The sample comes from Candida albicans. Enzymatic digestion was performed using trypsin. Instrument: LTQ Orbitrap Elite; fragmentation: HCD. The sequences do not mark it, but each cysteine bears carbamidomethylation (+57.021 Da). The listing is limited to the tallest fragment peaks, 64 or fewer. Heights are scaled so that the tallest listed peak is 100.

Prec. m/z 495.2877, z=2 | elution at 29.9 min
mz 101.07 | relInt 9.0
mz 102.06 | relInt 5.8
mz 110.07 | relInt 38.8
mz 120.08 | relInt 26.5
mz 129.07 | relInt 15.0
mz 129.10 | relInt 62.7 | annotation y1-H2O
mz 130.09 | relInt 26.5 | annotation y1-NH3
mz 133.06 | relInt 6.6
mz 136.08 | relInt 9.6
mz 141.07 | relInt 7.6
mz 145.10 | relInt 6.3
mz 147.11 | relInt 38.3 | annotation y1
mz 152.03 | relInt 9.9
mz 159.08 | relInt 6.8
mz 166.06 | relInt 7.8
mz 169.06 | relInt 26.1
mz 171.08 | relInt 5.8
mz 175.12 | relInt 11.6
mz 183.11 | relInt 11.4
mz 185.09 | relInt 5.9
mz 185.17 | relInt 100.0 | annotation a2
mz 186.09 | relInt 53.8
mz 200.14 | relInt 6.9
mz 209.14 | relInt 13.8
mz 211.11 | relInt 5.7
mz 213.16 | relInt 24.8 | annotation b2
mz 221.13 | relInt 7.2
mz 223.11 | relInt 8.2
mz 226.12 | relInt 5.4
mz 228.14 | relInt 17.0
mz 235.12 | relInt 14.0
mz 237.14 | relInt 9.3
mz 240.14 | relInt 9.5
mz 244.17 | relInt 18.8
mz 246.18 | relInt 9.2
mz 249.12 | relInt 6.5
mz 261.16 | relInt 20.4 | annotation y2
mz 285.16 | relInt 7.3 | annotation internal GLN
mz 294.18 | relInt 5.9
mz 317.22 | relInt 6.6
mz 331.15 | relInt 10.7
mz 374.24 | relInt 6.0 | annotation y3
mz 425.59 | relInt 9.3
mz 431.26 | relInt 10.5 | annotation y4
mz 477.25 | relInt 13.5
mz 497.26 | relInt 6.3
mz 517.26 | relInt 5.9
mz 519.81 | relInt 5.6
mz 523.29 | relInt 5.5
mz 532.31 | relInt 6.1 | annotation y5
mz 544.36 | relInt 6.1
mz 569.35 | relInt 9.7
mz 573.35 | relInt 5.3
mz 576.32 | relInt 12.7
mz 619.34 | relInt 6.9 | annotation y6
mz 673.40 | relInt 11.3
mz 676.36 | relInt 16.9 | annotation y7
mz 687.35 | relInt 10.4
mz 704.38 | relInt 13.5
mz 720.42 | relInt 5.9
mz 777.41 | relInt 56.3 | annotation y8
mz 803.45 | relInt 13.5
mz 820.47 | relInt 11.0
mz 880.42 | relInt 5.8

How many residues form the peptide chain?
The peptide is 10 residues long.

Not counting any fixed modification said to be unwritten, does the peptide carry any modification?
Negative.

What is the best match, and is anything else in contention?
{"VITGSTGLNK": "near certain, 99%"}

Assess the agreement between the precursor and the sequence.
The expected m/z is 495.2849, making the error +5.6 ppm.

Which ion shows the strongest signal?
m/z 185.17 corresponds to a2, i.e. the first 2 residues (VI), charge 1+, minus CO.

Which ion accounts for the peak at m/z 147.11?
Ion: y1. m/z: 147.11. Corresponds to the last residue (K), charge 1+.

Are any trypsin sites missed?
Count: 0.